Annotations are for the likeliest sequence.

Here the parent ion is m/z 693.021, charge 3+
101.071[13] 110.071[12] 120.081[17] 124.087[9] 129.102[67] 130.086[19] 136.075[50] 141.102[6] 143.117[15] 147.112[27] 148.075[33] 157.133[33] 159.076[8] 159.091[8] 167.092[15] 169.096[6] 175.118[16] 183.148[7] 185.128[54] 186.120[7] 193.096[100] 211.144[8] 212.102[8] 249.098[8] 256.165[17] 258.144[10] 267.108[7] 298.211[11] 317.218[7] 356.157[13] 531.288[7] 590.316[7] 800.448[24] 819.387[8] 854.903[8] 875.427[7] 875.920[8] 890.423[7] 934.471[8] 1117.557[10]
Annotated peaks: y1-H2O at 129.10, b2 at 185.13, a2 at 157.13, y1 at 147.11, y8 at 800.45, y1-NH3 at 130.09, int ALA at 256.17, imm Q at 101.07, imm H at 110.07, b3 at 298.21, y5-H2O++ at 258.14, y15++ at 819.39, y16++ at 854.90, y3 at 317.22, y6 at 590.32, y17++ at 890.42
Likeliest peptide: LALAAGVDDEQH(cam)PIGTDAVK (30%); else something else (70%)
Neutral mass: 2076.041 Da

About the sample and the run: Proteins were digested with trypsin. The measurements used Q Exactive HF as the mass spectrometer and HCD for fragmentation.